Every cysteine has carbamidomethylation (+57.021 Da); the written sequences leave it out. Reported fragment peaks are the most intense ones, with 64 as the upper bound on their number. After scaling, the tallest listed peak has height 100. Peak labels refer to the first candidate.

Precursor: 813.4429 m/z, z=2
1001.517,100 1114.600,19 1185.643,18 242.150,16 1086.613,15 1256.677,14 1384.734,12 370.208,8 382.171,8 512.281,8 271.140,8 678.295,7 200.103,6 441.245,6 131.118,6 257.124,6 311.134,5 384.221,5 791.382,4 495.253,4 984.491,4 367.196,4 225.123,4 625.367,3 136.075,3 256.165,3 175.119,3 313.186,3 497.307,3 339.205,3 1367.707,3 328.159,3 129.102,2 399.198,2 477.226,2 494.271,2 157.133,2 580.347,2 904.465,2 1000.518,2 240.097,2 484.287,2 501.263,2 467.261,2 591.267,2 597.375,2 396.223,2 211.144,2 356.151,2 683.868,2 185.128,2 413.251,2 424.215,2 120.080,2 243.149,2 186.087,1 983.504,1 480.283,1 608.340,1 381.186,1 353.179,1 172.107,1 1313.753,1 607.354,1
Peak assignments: 157.133: int. AL-CO; 172.107: int. QA-CO; 175.119: y1; 185.128: int. AL; 186.087: int. NA; 200.103: int. QA; 211.144: int. LP; 225.123: b2-NH3; 242.150: b2; 256.165: int. AAL; 257.124: int. QQ; 271.140: int. QAA; 328.159: int. QQA; 353.179: b3-NH3; 370.208: b3; 384.221: int. QAAL; 399.198: int. QQAA; 413.251: a4; 424.215: b4-NH3; 441.245: b4; 477.226: y4; 484.287: a5; 494.271: b5-H2O; 495.253: b5-NH3; 501.263: y9++; 512.281: b5; 591.267: y5; 597.375: a6; 607.354: b6-H2O; 608.340: b6-NH3; 625.367: b6; 678.295: y6; 683.868: y13-H2O++; 791.382: y7; 904.465: y8; 983.504: y9-H2O; 984.491: y9-NH3; 1001.517: y9; 1114.600: y10; 1185.643: y11; 1256.677: y12; 1367.707: y13-NH3; 1384.734: y13
ID: LQQAALPLLSNAACR
Certainty: confident, 99%
Mods: only the fixed ones
Theoretical neutral mass: 1624.8719 Da
Error: -0.4 ppm
Share of listed intensity explained: 81%
Backbone bonds with an ion: 11 of 14
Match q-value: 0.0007
Neutral mass: 1624.871 Da
Order not fixed by the main ion series: L1-Q2, A12-C14

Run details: Protein digestion was performed with trypsin. Tandem mass spectra were obtained on Q Exactive HF by means of HCD fragmentation.